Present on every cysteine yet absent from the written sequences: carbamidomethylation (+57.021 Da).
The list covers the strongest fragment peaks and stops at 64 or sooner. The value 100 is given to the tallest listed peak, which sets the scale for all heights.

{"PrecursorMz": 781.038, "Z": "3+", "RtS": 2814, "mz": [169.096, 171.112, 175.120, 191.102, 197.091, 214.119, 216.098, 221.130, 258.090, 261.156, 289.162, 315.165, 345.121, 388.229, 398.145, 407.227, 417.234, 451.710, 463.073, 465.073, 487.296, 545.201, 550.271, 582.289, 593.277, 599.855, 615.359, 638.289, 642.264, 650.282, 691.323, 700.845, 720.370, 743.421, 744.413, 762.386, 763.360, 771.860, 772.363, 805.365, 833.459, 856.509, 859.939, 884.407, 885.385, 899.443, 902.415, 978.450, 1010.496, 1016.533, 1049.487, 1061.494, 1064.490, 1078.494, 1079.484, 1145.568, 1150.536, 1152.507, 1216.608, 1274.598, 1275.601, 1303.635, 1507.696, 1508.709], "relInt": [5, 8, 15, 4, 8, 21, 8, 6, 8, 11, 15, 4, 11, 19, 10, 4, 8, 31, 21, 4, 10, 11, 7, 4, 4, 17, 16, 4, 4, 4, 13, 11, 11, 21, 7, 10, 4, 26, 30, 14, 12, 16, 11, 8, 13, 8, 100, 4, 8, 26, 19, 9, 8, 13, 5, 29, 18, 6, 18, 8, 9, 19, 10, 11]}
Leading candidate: VNTDGYKDQGITFPNGNMQNK [99%]
Mods: none
Elemental formula: C99H153N29O35S
Monoisotopic mass: 2340.0805 Da
Share of listed intensity explained: 38%
Source protein: Fatty acid synthase (100121447, A0A7M7GC03)
Location: 277-297
Protein's organism: Nasonia vitripennis
Observed mass: 2340.092 Da
Residues the ladder does not order: V1-N2, D4-Y6, K7-G10, G16-Q19, N20-K21
Ion assignments: 902.415: y8+; 451.710: y8++; 214.119: b2+; 1303.635: y12-NH3+; 1049.487: y9+; 1150.536: y10+; 805.365: y7+; 691.323: y6+; 885.385: y8-NH3+; 1078.494: b10+; 261.156: y2+; 1275.601: b12-NH3+; 1274.598: b12-H2O+; 1064.490: y19++; 197.091: b2-NH3+; 315.165: b3+; 650.282: b6+; 638.289: b12-NH3++; 642.264: internal PNGNMQ

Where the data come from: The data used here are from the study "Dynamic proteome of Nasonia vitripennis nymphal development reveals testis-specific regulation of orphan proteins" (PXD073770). Biological source: Nasonia vitripennis. Tissues crushed in liquid nitrogen, lysed in PBS with 0.1% SDS and protease inhibitors; 15 µg short-run SDS-PAGE, single band in-gel reduced, alkylated, trypsin-digested; label-free nanoLC-MS/MS on Q Exactive HF. The proteins were cleaved with trypsin. MS used: Q Exactive HF.